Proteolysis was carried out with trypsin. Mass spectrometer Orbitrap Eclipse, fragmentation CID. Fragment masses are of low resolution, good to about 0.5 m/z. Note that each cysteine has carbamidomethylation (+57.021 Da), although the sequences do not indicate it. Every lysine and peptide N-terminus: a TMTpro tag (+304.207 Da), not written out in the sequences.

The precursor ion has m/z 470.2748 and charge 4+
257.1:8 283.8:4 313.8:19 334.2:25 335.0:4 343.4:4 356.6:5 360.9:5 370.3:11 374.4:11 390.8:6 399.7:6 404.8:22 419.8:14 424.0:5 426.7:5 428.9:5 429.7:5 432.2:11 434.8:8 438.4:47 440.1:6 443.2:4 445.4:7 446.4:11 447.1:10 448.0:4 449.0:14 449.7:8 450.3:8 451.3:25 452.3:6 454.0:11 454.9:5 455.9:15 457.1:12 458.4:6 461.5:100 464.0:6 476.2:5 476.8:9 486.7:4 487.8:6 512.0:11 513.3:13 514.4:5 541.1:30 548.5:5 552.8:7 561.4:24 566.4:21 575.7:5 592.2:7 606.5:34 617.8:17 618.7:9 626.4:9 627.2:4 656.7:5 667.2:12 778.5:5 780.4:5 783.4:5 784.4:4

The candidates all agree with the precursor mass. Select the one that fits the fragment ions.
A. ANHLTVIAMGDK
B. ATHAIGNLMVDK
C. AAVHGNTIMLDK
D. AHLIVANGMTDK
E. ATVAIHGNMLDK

The answer is D. Number of matched b and y ions: 9 for A, 10 for B, 8 for C, 17 for D and 7 for E.

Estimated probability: 99%
Annotation: 451.3 (y1), 566.4 (y2), 667.2 (y3), 334.2 (y3 2+), 513.3 (b2), 626.4 (b3), 313.8 (b3 2+), 370.3 (b4 2+), 419.8 (b5 2+), 541.1 (b8 2+), 606.5 (b9 2+), 446.4 (b6-H2O 2+), 452.3 (y1 M+1), 514.4 (b2 M+1), 627.2 (b3 M+1)